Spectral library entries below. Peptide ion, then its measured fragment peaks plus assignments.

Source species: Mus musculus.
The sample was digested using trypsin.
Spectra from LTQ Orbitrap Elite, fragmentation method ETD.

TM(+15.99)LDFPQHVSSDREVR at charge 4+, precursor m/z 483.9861
159.100 (52) (z1+)
173.465 (7)
175.117 (8) (y1+)
189.135 (14)
258.170 (10) (z2+)
266.116 (9) (c2+)
268.153 (11)
272.160 (43) (z4++)
302.218 (17)
316.174 (22)
329.673 (17) (z5++)
373.189 (21) (z6++)
379.201 (31) (c3+)
381.198 (7)
387.209 (29) (z3+)
416.705 (15) (z7++)
431.240 (15)
445.215 (8)
466.241 (13) (z8++)
474.249 (16)
481.761 (11)
487.244 (7)
494.227 (78) (c4+)
532.310 (6)
534.767 (8) (z9++)
543.313 (10) (z4+)
544.320 (19) (z4+H+)
551.306 (11)
586.655 (8)
594.306 (7)
601.319 (16)
606.298 (7)
625.312 (15)
659.349 (9) (z5+H+)
660.342 (16)
660.834 (10)
667.840 (17)
669.369 (20)
680.348 (12)
696.312 (10) (c12++)
696.817 (13) (c12++ 13C)
702.350 (10)
716.867 (10)
717.377 (11)
720.859 (83) (z12++)
724.876 (21)
725.383 (100)
745.893 (9)
746.388 (15)
748.383 (7)
770.422 (14)
774.365 (30) (c13++)
778.371 (26) (z13++)
778.873 (28) (z13++ 13C)
810.413 (28)
817.391 (22)
833.406 (8) (z7+H+)
834.914 (10) (z14++)
838.892 (10) (c14++)
866.407 (17) (c7+)
867.431 (13)
873.935 (16)
887.926 (10)
888.425 (49) (c15++)
888.923 (60) (c15++ 13C)
899.470 (9)
900.466 (10)
902.948 (7)
903.455 (10)
923.452 (7)
932.470 (9)
936.462 (7)
936.955 (13)
937.463 (20)
937.953 (43)
973.478 (11)
1003.471 (10) (c8+)
1004.462 (7)
1019.534 (11)
1102.541 (12) (c9+)
1182.612 (11)
1189.566 (18) (c10+)
1276.598 (16) (c11+)
1391.624 (29) (c12+)
1393.618 (11)
1441.719 (25) (z12+H+)
1443.730 (8)
1449.758 (9)
1450.769 (23)
1452.744 (10)
1548.724 (9)
1556.738 (15) (z13+H+)
1634.768 (8)
1776.844 (16)
1875.900 (11)
Probability: 99%

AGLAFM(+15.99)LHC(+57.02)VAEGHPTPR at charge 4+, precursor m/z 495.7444
148.958 (10)
159.100 (67) (z1+)
173.463 (60)
175.118 (10) (y1+)
287.195 (10)
288.500 (10)
330.213 (89) (c4+)
342.063 (9)
345.223 (9)
357.198 (17) (z3+)
389.191 (18) (z7++)
468.125 (9)
472.271 (12)
474.246 (20) (z9++)
477.281 (66) (c5+)
482.251 (35)
486.277 (10)
509.258 (48)
533.328 (9)
562.317 (10)
580.293 (15)
592.318 (9) (z5+H+)
599.986 (13)
602.799 (13) (c11++)
612.632 (14) (z16+++)
619.495 (12)
622.788 (100) (z11++)
624.316 (12) (c6+)
625.495 (9)
631.971 (21)
634.837 (10)
635.324 (9)
640.333 (11)
640.684 (11)
667.316 (11) (c12++)
678.373 (10)
679.330 (19) (z12++)
697.863 (10)
721.392 (14)
734.899 (27)
735.398 (34)
735.889 (21)
737.401 (84) (c7+)
742.426 (31)
742.917 (38)
743.423 (95)
752.848 (44) (z13++)
753.355 (53) (z13++ 13C)
753.885 (20)
777.370 (30) (z7+)
813.386 (21)
826.380 (83) (z14++)
826.885 (95) (z14++ 13C)
847.403 (10)
848.413 (11) (z8+)
862.399 (12)
874.452 (36) (c8+)
890.934 (9)
900.472 (13)
911.940 (34) (c17++)
912.443 (79)
918.434 (11) (z16++)
926.471 (11)
926.976 (15)
927.450 (16)
947.463 (18)
950.453 (12)
952.969 (10)
953.459 (25)
954.981 (11)
960.013 (14)
960.502 (23)
961.472 (35)
1034.493 (15) (c9+)
1035.498 (18) (c9+ 13C)
1068.492 (10)
1092.157 (10)
1093.547 (11)
1199.641 (12)
1205.592 (9)
1245.572 (25) (z11+H+)
1246.597 (17)
1373.686 (9)
1390.702 (9)
1393.643 (10)
1469.806 (9)
1486.818 (10)
1505.695 (19) (z13+H+)
1506.754 (23)
1652.776 (20)
1653.781 (28)
1759.519 (10)
1765.983 (13)
1823.836 (10)
1825.879 (10)
1894.968 (10)
Probability: 99%

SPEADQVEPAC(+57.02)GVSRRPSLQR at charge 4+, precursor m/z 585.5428
130.116 (8)
130.126 (8)
130.171 (9)
130.226 (8)
159.100 (75) (z1+)
173.467 (21)
175.119 (31) (y1+)
202.118 (79) (c2+)
287.158 (62) (z2+)
331.161 (73) (c3+)
358.184 (12)
400.242 (45) (z3+)
402.198 (34) (c4+)
487.278 (11) (z4+)
517.225 (19) (c5+)
570.330 (26) (z10++)
605.342 (83)
645.277 (27) (c6+)
685.861 (9) (z12++)
686.362 (12) (z12++ 13C)
740.426 (57) (z6+)
744.349 (88) (c7+)
745.058 (10)
745.364 (36)
751.064 (8)
760.716 (22)
798.908 (61) (z14++)
800.872 (66) (c15++)
848.445 (25) (z15++)
848.948 (30) (z15++ 13C)
864.907 (8)
869.951 (13)
870.378 (13)
870.898 (14)
877.957 (20)
878.482 (26)
878.885 (50)
912.480 (11) (z16++)
912.975 (14) (z16++ 13C)
925.386 (11)
927.449 (14) (c17++)
929.385 (11)
969.986 (29) (z17++)
970.477 (38)
970.966 (51) (c18++)
971.957 (27)
977.996 (20)
1005.503 (56) (z18++)
1017.421 (10)
1027.511 (49) (c19++)
1040.425 (27)
1041.473 (69) (c10+)
1069.531 (32)
1070.030 (100) (z19++)
1080.504 (13)
1081.506 (20)
1091.537 (75) (c20++)
1111.482 (11)
1112.500 (21)
1118.070 (9)
1120.039 (15)
1125.519 (14)
1126.068 (21)
1126.585 (23)
1129.077 (9)
1133.048 (10)
1133.554 (19)
1134.070 (32)
1134.558 (30)
1135.046 (8)
1140.051 (9)
1140.593 (14)
1141.073 (70)
1201.509 (29) (c11+)
1210.687 (18)
1597.807 (20)
1599.787 (9)
1601.726 (13)
1696.877 (8)
1756.878 (10)
1757.788 (17)
1940.971 (14)
1941.951 (13)
1942.908 (9)
Probability: 99%

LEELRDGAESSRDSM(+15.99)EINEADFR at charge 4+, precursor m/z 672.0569
159.100 (40) (z1+)
173.454 (26)
173.470 (17)
492.235 (8) (z4+)
496.260 (10)
621.277 (17) (z5+)
652.070 (9)
652.323 (19)
652.574 (17)
658.385 (16) (c5+)
681.346 (9)
714.833 (10)
735.310 (9) (z6+)
738.365 (8) (c13++)
738.852 (8)
778.864 (8)
781.876 (16) (c14++)
782.366 (10)
826.394 (13)
826.705 (19)
828.859 (11) (z14++)
829.346 (10)
830.438 (11) (c7+)
852.711 (19) (z22+++)
855.889 (11)
862.391 (8)
864.077 (10)
864.425 (12) (y7+)
864.740 (9)
869.431 (11)
869.752 (14)
875.735 (13)
876.068 (23)
901.917 (9)
902.447 (14)
920.435 (8)
929.408 (18)
942.481 (12)
944.489 (8)
957.901 (15)
976.963 (16)
978.469 (12)
980.468 (12)
984.485 (8)
993.004 (8)
994.527 (14)
998.490 (22)
999.032 (27)
1000.014 (31)
1006.511 (16)
1007.015 (73)
1007.544 (100)
1008.515 (95)
1014.910 (14) (z18++)
1015.430 (19)
1030.518 (13) (c9+)
1033.466 (17) (c18++)
1096.013 (9)
1096.494 (9)
1098.003 (14) (c19++)
1098.489 (13)
1117.534 (18) (c10+)
1133.504 (8) (c20++)
1160.553 (8)
1191.542 (10)
1192.562 (9)
1206.559 (12)
1210.038 (13)
1210.560 (11)
1211.516 (9) (z10+)
1214.550 (12)
1225.087 (9)
1235.555 (13)
1239.054 (11)
1240.047 (19)
1242.553 (9)
1258.616 (12)
1264.097 (9)
1264.569 (27) (c22++)
1266.000 (8)
1278.588 (14)
1279.061 (22)
1283.141 (9)
1286.604 (8)
1292.617 (8)
1293.092 (12)
1295.629 (11)
1303.568 (11)
1304.146 (9)
1304.628 (19)
1307.092 (11)
1312.628 (8)
1313.602 (16)
1680.254 (9)
1764.977 (9)
1998.069 (9)
1998.953 (13)
Probability: 99%